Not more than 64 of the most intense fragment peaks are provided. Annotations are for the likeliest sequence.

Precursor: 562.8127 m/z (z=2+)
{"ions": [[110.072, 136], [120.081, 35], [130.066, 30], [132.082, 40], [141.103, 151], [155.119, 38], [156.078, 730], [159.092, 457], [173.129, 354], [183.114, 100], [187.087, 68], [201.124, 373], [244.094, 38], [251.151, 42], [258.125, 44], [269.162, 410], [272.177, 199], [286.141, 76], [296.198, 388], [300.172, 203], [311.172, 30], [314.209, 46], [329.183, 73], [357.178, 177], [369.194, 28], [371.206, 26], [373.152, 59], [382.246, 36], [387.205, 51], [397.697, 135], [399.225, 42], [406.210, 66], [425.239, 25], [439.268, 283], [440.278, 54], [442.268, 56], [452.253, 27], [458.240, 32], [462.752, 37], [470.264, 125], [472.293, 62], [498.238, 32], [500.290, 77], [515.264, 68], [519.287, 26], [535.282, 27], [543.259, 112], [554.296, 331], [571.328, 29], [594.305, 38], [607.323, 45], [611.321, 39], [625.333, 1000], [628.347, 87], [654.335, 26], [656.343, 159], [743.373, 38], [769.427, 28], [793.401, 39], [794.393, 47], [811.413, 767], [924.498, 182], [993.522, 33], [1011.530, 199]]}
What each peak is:
imm. H: 110.072
y1: 156.078
imm. W: 159.092
a2: 173.129
b2-H2O: 183.114
b2: 201.124
int ADG: 244.094
y2-H2O: 251.151
int WA: 258.125
y2: 269.162
int LW-CO: 272.177
int DGL: 286.141
b3-H2O: 296.198
int LW: 300.172
b3: 314.209
int ADGL: 357.178
int SLW-H2O: 369.194
int WAD: 373.152
y3: 382.246
int SLW: 387.205
int DGLI: 399.225
y7(2+): 406.210
y4: 439.268
int SLWA: 458.240
y8(2+): 462.752
a4: 472.293
b4: 500.290
y5: 554.296
b5: 571.328
y6-H2O: 607.323
y6: 625.333
b7: 743.373
y7-H2O: 793.401
y7: 811.413
y8: 924.498
y9-H2O: 993.522
y9: 1011.530
Leading candidate: LSLWADGLIH, 0.99
Molecular formula: C53H81N13O14; Calculated mass: 1123.6026 Da; Share of listed intensity explained: 82%; Backbone bonds with an ion: 9 of 9; Species: Homo sapiens; Residues the ladder does not order: none

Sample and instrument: Organism of origin: Homo sapiens. How were the ions fragmented? By HCD.